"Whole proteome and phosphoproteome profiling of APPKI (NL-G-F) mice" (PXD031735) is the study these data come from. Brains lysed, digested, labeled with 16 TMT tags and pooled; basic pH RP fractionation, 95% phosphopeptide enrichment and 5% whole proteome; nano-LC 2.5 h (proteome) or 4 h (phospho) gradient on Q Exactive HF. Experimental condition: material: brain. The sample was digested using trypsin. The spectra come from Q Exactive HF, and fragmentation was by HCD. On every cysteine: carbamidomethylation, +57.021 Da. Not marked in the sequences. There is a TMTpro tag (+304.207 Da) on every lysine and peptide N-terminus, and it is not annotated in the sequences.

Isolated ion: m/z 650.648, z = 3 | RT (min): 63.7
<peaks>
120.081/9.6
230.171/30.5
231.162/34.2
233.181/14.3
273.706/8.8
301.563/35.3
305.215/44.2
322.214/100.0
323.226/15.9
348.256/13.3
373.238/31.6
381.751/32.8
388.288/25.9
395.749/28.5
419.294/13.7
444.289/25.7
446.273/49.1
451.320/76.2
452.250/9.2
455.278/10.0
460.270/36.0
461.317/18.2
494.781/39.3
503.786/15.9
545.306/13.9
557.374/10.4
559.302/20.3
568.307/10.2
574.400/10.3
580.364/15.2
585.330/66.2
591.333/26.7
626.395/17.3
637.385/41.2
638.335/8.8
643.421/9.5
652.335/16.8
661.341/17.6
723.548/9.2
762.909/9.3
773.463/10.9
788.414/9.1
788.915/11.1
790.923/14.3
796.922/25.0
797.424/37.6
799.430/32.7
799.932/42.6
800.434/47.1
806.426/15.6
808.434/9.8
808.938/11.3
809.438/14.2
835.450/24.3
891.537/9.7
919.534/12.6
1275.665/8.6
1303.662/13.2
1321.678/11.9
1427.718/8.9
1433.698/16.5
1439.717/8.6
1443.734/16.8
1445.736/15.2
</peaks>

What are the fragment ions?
{"y_1 +K": 451.320, "y_2 +E": 580.364, "y_3 +G": 637.385, "b_1 +R": 461.317, "b_1^2+": 231.162, "b_2 +L": 574.400, "y_5-98": 835.450, "b_2-17": 557.374, "b_3-98": 643.421, "b_3-98^2+": 322.214, "b_4-98^2+": 395.749, "b_5-98": 919.534, "b_5-98^2+": 460.270, "Imm-F": 120.081, "whole tag": 305.215}

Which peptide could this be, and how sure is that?
RLS(ph)FES(ph)EGEK (confidence 0.99)

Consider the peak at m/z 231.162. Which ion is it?
The annotation at m/z 231.162 is b_1^2+, which stands for the first residue (R), charge 2+.

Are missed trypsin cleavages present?
1 in total, after R1.

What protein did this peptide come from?
Voltage-gated inwardly rectifying potassium channel KCNH7 (Kcnh7, Q9ER47), residues 889 to 898.